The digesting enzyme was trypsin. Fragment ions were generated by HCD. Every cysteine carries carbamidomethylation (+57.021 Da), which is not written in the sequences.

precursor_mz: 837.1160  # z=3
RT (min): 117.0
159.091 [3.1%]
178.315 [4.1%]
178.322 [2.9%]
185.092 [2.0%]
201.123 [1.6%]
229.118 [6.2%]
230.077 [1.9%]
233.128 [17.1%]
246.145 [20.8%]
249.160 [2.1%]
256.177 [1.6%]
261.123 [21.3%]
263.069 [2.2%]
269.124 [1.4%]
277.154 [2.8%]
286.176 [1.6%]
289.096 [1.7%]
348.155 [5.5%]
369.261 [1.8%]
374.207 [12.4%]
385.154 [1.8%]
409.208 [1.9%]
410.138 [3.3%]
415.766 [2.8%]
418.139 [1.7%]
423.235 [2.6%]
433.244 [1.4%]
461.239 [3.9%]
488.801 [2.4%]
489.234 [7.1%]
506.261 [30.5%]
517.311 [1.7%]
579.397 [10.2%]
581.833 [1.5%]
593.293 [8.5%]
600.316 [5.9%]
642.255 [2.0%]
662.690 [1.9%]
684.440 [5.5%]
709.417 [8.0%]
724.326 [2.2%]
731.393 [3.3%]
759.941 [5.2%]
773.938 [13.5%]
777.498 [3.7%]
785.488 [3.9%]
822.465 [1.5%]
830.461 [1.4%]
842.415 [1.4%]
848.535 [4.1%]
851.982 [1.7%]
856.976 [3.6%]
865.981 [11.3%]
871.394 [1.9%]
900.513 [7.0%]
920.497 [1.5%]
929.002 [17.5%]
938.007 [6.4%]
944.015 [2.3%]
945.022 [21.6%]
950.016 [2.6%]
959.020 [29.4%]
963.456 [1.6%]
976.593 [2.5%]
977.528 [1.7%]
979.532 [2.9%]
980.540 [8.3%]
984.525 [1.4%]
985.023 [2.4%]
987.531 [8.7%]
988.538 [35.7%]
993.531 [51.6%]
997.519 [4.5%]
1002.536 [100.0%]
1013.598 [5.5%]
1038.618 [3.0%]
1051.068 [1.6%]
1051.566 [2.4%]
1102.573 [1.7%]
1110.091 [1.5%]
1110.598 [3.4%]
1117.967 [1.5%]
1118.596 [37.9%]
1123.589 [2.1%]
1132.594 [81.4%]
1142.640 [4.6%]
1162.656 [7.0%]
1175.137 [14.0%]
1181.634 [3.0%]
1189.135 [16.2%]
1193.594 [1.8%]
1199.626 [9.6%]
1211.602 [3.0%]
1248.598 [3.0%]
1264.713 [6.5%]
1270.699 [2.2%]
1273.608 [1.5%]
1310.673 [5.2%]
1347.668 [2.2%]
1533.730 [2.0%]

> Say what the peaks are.
246.145 -> y2, 409.208 -> y3, 506.261 -> y4, 593.293 -> y5, 963.456 -> y8, 1248.598 -> y10, 1347.668 -> y11, 1533.730 -> y13, 256.177 -> b2, 369.261 -> b3, 579.397 -> b5, 777.498 -> b7, 848.535 -> b8, 976.593 -> b9, 488.801 -> b9²⁺, 517.311 -> b10²⁺, 1162.656 -> b11, 581.833 -> b11²⁺, 709.417 -> b13²⁺, 773.938 -> b14²⁺, 822.465 -> b15²⁺, 865.981 -> b16²⁺, 959.020 -> b17²⁺, 1002.536 -> b18²⁺, 1051.068 -> b19²⁺, 1132.594 -> b20²⁺, 1189.135 -> b21²⁺, 229.118 -> y2-NH3, 489.234 -> y4-NH3, 415.766 -> b8-H2O²⁺, 856.976 -> b16-H2O²⁺, 950.016 -> b17-H2O²⁺, 993.531 -> b18-H2O²⁺, 1123.589 -> b20-H2O²⁺, 185.092 -> PS internal, 233.128 -> PY-CO internal, 249.160 -> YL-CO internal, 261.123 -> PY internal, 277.154 -> YL internal, 348.155 -> SPY internal, 374.207 -> PYL internal, 461.239 -> SPYL internal, 159.091 -> Imm-W, 1051.566 -> b19²⁺ M+1

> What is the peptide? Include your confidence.
VRLPLPTAQGEVREPSWSPYLN 99%

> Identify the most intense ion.
Ion: b18²⁺. m/z: 1002.536. Corresponds to the first 18 residues (VRLPLPTAQGEVREPSWS), charge 2+.

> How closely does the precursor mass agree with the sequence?
Error in ppm: +5.4 (calculated m/z 837.1114).